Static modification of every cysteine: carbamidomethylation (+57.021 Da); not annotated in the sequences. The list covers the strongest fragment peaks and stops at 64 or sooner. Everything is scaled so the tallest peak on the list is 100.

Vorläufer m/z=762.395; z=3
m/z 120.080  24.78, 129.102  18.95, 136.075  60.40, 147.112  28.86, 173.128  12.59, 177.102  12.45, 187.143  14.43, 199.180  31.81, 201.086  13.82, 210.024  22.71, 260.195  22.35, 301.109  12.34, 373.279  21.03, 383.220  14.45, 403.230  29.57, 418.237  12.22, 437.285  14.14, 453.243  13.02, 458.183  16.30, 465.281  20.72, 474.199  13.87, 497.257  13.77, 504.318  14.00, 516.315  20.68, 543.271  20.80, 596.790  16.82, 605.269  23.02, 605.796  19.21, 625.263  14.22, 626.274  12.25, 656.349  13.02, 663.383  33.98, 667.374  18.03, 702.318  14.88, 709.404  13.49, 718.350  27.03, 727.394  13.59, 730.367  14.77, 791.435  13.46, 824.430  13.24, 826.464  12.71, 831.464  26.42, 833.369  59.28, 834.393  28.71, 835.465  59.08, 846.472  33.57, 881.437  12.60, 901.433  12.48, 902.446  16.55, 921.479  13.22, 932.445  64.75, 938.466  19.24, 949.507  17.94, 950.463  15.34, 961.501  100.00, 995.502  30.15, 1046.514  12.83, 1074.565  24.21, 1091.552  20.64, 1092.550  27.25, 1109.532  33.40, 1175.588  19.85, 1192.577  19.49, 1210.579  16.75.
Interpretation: ALAETGIAVPSYYNPAAVNPMK[Label:13C(6)15N(2)]
Confidence: 80%
Precursor neutral mass: 2284.163 Da
Annotated peaks:
y3	383.22
y4	497.26
y6	667.37
y8	835.47
y8++	418.24
y9	949.51
y13++	730.37
b6	543.27
b7	656.35
b8	727.39
b9	826.46
imm(Y)	136.08

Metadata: This one is from Homo sapiens. Sample conditions: strain: HEK293T; material: cells; extract: FLAG pull-down of PP7-tagged RNA. Digestion protease: trypsin. The instrument was Orbitrap Fusion, and the fragmentation method was HCD.